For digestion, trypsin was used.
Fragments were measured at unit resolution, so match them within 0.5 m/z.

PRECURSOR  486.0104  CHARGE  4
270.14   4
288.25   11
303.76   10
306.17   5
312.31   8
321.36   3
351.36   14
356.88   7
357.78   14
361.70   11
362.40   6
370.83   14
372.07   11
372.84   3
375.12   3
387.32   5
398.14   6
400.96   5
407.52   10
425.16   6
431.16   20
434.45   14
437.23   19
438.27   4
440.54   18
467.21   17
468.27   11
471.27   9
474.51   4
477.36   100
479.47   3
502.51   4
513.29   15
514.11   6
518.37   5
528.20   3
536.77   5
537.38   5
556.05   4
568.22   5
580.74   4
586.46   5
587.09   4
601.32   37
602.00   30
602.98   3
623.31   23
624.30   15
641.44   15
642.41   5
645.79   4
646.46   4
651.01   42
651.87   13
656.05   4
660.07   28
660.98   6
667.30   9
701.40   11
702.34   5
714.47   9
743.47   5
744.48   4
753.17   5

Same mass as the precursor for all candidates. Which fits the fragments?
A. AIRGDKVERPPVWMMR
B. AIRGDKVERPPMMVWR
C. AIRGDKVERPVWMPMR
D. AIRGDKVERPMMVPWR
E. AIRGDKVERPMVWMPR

A
b and y ions matched: 26 for A, 18 for B, 18 for C, 17 for D and 16 for E.

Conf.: secure, 99%
Peak assignments: y2-H2O = 288.25, y2 = 306.17, y4^2 or b6-H2O^2 = 312.31, b7^2 = 370.83, b4 = 398.14, b11^3 = 407.52, y10^3 or b12-H2O^3 = 434.45, y3 = 437.23, y3 isotope = 438.27, b12^3 = 440.54, y11^3 = 477.36, b5 or b9^2 = 513.29, y9^2 = 601.32, y4 = 623.31, b6 = 641.44, b6 isotope = 642.41, y10^2 = 651.01, b12^2 = 660.07